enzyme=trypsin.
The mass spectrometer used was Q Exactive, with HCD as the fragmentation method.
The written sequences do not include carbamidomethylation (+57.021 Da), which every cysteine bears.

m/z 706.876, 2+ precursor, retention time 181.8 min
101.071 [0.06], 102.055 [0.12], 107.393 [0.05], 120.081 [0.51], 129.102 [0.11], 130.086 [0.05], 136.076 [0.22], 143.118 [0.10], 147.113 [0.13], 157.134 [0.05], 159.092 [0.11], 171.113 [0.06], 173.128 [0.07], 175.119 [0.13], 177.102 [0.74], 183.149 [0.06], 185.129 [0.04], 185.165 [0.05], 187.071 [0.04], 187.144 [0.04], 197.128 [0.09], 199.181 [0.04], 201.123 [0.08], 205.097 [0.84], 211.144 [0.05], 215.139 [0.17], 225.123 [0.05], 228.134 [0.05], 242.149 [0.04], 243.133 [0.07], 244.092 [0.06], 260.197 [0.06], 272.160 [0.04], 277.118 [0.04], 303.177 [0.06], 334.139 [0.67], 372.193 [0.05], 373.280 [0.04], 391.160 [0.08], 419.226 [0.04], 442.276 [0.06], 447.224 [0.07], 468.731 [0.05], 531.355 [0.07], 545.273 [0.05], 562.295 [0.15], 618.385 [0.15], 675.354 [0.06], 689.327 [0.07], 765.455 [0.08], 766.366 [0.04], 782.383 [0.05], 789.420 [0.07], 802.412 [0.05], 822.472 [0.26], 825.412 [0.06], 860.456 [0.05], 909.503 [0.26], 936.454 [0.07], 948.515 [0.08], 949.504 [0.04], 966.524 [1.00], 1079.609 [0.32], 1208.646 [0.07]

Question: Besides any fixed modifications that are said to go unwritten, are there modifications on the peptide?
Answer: No.

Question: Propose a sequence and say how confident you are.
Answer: GFEIGSGFSGTLLK
ID confidence: 0.99

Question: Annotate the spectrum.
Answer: 147.113 y1+ | 260.197 y2+ | 373.280 y3+ | 531.355 y5+ | 618.385 y6+ | 765.455 y7+ | 822.472 y8+ | 909.503 y9+ | 966.524 y10+ | 1079.609 y11+ | 1208.646 y12+ | 205.097 b2+ | 334.139 b3+ | 447.224 b4+ | 129.102 y1-H2O+ | 130.086 y1-NH3+ | 948.515 y10-H2O+ | 949.504 y10-NH3+ | 177.102 a2+ | 419.226 a4+ | 143.118 internal IG-CO | 171.113 internal IG | 187.144 internal TL-CO | 197.128 internal TL-H2O | 215.139 internal TL | 225.123 internal EI-H2O | 243.133 internal EI | 272.160 internal GTL | 277.118 internal FE | 102.055 immonium E | 120.081 immonium F

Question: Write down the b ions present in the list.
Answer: b2, b3 and b4.

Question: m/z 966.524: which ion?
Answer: m/z 966.524, ion y10+, the last 10 residues (GSGFSGTLLK), charge 1+.

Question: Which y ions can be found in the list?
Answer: y1, y2, y3, y5, y6, y7, y8, y9, y10, y11 and y12.

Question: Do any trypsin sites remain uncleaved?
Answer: None present.